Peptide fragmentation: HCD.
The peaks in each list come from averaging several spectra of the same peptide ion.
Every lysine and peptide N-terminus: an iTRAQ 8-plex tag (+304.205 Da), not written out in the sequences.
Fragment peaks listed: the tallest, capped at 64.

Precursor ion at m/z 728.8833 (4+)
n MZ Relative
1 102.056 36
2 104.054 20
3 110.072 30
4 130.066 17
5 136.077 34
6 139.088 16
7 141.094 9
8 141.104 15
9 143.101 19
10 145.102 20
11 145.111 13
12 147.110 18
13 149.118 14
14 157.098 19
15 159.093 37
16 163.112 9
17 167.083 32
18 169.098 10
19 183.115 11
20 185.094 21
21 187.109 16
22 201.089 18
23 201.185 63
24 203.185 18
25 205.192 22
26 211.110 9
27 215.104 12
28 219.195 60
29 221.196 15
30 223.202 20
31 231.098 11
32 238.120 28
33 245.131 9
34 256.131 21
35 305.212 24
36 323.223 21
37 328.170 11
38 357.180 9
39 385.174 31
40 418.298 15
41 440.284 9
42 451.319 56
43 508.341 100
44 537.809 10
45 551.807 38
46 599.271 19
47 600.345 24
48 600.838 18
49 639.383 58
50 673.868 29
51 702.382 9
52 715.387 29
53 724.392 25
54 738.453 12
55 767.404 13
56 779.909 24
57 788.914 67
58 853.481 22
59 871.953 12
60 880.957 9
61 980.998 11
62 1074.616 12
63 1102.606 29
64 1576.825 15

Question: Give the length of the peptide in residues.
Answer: Length: 20 residues.

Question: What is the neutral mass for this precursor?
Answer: (m/z − 1.00728) × 4 = 2911.504 Da.

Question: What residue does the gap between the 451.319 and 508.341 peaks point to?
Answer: Between the peaks lies a gap of 57.022, matching glycine (G), for which the residue mass is 57.021.

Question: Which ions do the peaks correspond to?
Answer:
102.056 → immonium E
104.054 → immonium M
136.077 → immonium Y
157.098 → int. PS-CO
167.083 → int. PS-H2O
185.094 → int. PS
187.109 → int. VD-CO
201.089 → int. AE
215.104 → int. VD
231.098 → int. TE
238.120 → int. PSA-H2O
245.131 → int. FP
256.131 → int. PSA
305.212 → whole tag
385.174 → int. EPSA
451.319 → y1
508.341 → y2
551.807 → b6 2+
599.271 → int. PSAEVD
639.383 → y3
673.868 → b8 2+
715.387 → b9-H2O 2+
724.392 → b9 2+
738.453 → y4
779.909 → b10-H2O 2+
788.914 → b10 2+
853.481 → y5
871.953 → b12-H2O 2+
880.957 → b12 2+
980.998 → b14 2+
1074.616 → a6
1102.606 → b6
1576.825 → b10

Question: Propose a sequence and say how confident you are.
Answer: FRPSYFPFTEPSAEVDVMGK 99%